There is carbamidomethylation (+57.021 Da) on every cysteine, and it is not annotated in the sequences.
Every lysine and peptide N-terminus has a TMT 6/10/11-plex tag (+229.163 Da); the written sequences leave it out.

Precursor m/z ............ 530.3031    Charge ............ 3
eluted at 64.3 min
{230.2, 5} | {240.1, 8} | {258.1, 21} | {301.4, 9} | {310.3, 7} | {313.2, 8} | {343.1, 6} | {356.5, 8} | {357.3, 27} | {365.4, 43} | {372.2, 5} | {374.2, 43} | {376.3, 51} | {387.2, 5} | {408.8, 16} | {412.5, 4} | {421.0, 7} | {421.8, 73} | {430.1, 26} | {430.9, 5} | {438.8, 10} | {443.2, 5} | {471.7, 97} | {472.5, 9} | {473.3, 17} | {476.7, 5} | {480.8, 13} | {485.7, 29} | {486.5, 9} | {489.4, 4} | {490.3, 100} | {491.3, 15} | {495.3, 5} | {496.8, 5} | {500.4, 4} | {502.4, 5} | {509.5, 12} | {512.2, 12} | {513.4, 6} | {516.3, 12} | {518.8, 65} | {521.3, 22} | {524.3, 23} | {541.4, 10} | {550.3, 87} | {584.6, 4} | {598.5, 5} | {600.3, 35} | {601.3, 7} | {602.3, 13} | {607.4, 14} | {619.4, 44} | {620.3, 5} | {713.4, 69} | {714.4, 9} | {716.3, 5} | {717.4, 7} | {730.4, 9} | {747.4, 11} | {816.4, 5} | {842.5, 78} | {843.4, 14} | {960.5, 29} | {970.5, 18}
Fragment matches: y3++ 310.3, b4++ 357.3, y4++ 374.2, y1 376.3, b5++ 421.8, y5++ 438.8, a2 443.2, y2-NH3 473.3, b6-H2O++ 476.7, b6++ 485.7, y2 490.3, y2 iso1 491.3, y6++ 495.3, p-H2O+++ 524.3, b7-H2O++ 541.4, b7++ 550.3, b8-H2O++ 598.5, b3 600.3, y3-NH3 602.3, b8++ 607.4, y3 619.4, y3 iso1 620.3, b4 713.4, b4 iso1 714.4, y4-NH3 730.4, y4 747.4, b5 842.5, b5 iso1 843.4, b6 970.5
Assignment: LQELEQENK (almost certain, 99%)
Mods: only the fixed ones
Molecular formula: C63[13C]8H119N15[15N]2O23
Monoisotopic mass: 1587.8874 Da
Share of listed intensity explained: 62%
Bond coverage: 6 of 8
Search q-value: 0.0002
Source protein: A-kinase anchor protein 9 (AKAP9, Q99996)
Position in protein: 2244-2252
Observed mass: 1587.887 Da

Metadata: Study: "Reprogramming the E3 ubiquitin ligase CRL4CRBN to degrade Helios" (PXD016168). The sample was taken from Homo sapiens. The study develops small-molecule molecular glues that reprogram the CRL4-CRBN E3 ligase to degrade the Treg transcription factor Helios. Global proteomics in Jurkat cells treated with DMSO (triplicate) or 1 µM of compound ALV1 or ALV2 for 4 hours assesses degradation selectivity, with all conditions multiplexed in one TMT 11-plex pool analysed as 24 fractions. Sample conditions: run type: fraction series; strain: Jurkat; material: cells; health: T-cell acute lymphoblastic leukemia cell line; time: 4 hours; tmt channels: vehicle (DMSO) x3, ALV1 1 µM, ALV2 1 µM; fraction: 1. Cleavage enzyme: trypsin. Fragment spectra were generated by CID and measured on Orbitrap Fusion Lumos. Fragment tolerance: 0.5 m/z.